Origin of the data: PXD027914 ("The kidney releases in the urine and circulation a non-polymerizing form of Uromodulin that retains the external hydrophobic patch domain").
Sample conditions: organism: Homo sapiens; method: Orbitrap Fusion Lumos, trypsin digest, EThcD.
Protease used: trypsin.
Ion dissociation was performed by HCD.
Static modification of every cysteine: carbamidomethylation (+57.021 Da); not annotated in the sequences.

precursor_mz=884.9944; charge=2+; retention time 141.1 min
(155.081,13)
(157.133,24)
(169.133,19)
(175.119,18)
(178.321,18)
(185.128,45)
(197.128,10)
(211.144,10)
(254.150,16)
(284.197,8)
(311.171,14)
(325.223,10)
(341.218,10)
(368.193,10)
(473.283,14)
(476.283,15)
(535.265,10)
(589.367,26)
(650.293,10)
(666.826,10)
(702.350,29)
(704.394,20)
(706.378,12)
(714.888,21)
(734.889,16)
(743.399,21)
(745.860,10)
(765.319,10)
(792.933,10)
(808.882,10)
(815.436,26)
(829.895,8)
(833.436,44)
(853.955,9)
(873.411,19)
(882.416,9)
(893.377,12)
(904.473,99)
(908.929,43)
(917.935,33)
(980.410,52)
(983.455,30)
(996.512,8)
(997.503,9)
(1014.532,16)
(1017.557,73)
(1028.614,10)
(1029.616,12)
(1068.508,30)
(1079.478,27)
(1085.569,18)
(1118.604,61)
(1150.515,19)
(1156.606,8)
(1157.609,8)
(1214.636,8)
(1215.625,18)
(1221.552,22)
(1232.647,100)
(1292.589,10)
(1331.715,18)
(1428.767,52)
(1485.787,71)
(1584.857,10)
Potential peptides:
1. ALVGPVNTLAEDLSTLR (prob. 0.99)
Mods: none | Formula: C77H133N21O26 | Precursor error: +0.7 ppm | Explained intensity: 60% | Cleavages seen: 13 of 16 | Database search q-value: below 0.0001
Labelled peaks:
155.081	internal-GP
157.133	a_2+
169.133	internal-PV-CO
175.119	y_1+
185.128	b_2+
197.128	internal-PV
254.150	internal-VGP
284.197	b_3+
311.171	internal-PVN
341.218	b_4+
368.193	internal-GPVN
476.283	y_4+
589.367	y_5+
704.394	y_6+
706.378	y_13-NH3++
714.888	y_13++
734.889	y_14-NH3++
743.399	y_14++
792.933	y_15++
833.436	y_7+
904.473	y_8+
1017.557	y_9+
1118.604	y_10+
1214.636	y_11-H2O+
1215.625	y_11-NH3+
1232.647	y_11+
1331.715	y_12+
1428.767	y_13+
1485.787	y_14+
1584.857	y_15+
Likely also present: AAFEHAQAHQQLASWSAMLGLAAAVSQDDTMQR (4+, m/z 885.93): y_4+ 535.265, y_5+ 650.293, y_6+ 765.319, y_7+ 893.377, y_8+ 980.410, y_9+ 1079.478, y_10+ 1150.515, y_11+ 1221.552, y_12+ 1292.589